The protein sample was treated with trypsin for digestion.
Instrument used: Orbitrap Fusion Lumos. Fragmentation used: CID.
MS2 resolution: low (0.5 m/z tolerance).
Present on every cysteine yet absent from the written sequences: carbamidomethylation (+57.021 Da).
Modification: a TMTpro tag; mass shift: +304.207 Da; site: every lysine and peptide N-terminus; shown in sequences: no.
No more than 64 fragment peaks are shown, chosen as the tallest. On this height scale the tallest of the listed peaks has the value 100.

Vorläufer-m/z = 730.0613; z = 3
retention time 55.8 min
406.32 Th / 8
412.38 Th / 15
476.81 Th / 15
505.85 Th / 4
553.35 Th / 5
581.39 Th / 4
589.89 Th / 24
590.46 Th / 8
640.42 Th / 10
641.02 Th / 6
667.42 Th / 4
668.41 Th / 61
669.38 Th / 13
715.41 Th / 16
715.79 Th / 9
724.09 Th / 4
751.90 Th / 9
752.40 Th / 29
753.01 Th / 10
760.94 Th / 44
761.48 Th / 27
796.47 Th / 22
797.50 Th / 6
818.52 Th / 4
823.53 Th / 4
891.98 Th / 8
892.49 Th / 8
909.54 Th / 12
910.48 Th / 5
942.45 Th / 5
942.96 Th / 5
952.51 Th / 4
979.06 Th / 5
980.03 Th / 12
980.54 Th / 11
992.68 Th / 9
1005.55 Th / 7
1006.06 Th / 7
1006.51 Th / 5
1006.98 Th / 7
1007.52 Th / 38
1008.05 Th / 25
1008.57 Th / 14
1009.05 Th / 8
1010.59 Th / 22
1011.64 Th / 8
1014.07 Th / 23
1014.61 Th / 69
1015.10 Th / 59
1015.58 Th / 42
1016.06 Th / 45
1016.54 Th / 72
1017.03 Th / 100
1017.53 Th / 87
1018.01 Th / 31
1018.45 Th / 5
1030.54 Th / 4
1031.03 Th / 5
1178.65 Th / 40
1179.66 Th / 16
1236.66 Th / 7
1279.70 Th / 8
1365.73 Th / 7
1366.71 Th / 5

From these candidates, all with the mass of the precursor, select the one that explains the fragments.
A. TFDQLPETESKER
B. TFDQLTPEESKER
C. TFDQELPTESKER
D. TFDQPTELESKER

Best fit: B

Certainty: secure
Fragment matches:
823.53 → y4
412.38 → y4 2+
952.51 → y5 +E
476.81 → y5 2+
1178.65 → y7 +PE
589.89 → y7 2+
1279.70 → y8 +T
760.94 → y10 2+ +QL
818.52 → y11 2+ +D
891.98 → y12 2+ +F
406.32 → b1 +T
553.35 → b2 +F
668.41 → b3 +D
796.47 → b4 +Q
909.54 → b5 +L
1010.59 → b6 +T
505.85 → b6 2+
1236.66 → b8 +PE
1365.73 → b9 +E
942.96 → b11 2+ +SK
1007.52 → b12 2+ +E
751.90 → y10-H2O 2+
640.42 → y8 2+ or a3
669.38 → b3 iso1
797.50 → b4 iso1
910.48 → b5 iso1
1011.64 → b6 iso1
1179.66 → y7 iso1
1366.71 → b9 iso1